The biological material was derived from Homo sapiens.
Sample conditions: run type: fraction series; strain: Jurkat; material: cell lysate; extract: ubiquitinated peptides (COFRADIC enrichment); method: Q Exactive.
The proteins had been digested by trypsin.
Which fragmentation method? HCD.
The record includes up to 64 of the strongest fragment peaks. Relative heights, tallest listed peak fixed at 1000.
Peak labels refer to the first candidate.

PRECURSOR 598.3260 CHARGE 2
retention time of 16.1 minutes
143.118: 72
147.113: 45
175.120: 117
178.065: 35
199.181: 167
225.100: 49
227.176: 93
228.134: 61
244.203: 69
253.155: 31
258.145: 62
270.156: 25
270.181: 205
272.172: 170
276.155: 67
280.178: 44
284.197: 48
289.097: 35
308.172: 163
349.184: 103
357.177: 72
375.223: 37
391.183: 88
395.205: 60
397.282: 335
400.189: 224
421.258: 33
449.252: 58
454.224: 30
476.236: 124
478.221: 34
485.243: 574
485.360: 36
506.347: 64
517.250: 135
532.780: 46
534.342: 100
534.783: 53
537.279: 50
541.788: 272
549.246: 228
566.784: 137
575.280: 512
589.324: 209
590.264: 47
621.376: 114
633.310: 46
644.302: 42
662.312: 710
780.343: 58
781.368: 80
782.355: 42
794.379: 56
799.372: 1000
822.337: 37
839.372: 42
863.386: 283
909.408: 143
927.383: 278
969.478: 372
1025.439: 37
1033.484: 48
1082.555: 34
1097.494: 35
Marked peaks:
175.12  y1
349.18  y3
575.28  y5
662.31  y6
799.37  y7
400.19  y7++
969.48  y8
485.24  y8++
1082.56  y9
541.79  y9++
227.18  b2
397.28  b3
534.34  b4
621.38  b5
644.30  y6-H2O
781.37  y7-H2O
391.18  y7-H2O++
476.24  y8-H2O++
532.78  y9-H2O++
199.18  a2
506.35  a4
589.32  parent-H2O++
225.10  internal-HS
280.18  internal-K[Acetyl]H-CO
284.20  internal-LK[Acetyl]
308.17  internal-K[Acetyl]H
395.21  internal-K[Acetyl]HS
421.26  internal-LK[Acetyl]H
143.12  Imm-K(ac)
Sequence: ILK[Acetyl]HSPESSR (confidence 0.99)
Modifications: acetylation on K3
Molecular formula: C51H86N16O17
Error: +1.5 ppm
From protein: Golgi-associated plant pathogenesis-related protein 1 (GLIPR2, Q9H4G4)
Taxon: Homo sapiens
Observed mass: 1194.637 Da